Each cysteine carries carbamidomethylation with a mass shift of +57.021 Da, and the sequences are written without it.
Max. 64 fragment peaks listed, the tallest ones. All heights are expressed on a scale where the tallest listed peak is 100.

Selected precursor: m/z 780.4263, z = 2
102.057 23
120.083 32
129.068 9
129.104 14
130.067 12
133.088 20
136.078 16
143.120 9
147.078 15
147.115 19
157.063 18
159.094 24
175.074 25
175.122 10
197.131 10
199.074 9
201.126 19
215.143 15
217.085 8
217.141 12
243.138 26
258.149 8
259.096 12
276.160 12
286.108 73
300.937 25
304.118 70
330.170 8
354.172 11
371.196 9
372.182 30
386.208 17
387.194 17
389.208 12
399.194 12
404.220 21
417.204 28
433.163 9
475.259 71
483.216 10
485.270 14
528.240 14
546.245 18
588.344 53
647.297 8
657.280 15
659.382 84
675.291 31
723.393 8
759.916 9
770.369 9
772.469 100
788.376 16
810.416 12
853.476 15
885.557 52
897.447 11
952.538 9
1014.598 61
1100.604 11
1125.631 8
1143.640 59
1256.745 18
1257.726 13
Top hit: SSELEEIIALAQEK (secure, 99%)
Theoretical neutral mass: 1558.8090 Da
Precursor error: +18.6 ppm
Share of listed intensity explained: 77%
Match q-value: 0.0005
Cleavage: one end was not made by the enzyme
Peak annotations:
147.115	y1
276.160	y2
404.220	y3
475.259	y4
588.344	y5
659.382	y6
772.469	y7
885.557	y8
1014.598	y9
1143.640	y10
175.074	b2
304.118	b3
417.204	b4
546.245	b5
675.291	b6
788.376	b7
129.104	y1-H2O
258.149	y2-H2O
386.208	y3-H2O
387.194	y3-NH3
1125.631	y10-H2O
157.063	b2-H2O
286.108	b3-H2O
399.194	b4-H2O
528.240	b5-H2O
657.280	b6-H2O
770.369	b7-H2O
147.078	a2
389.208	a4
647.297	a6
199.074	int SE-H2O
215.143	int EL-CO
217.085	int SE
243.138	int EL
259.096	int EE
330.170	int SEL
354.172	int ELE-H2O
372.182	int ELE
485.270	int LEEI
102.057	Imm-E

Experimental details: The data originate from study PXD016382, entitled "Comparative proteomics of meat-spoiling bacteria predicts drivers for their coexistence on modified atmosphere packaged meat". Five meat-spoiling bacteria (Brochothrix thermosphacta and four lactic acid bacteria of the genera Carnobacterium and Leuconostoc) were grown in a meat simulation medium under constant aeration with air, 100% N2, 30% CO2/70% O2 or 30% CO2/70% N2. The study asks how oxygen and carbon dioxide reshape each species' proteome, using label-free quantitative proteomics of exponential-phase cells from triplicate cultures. Sample conditions: material: bacterial cells; medium: meat simulation medium; time: exponential growth phase. Digestion was done with trypsin. How were the spectra acquired? On Q Exactive HF-X, using HCD.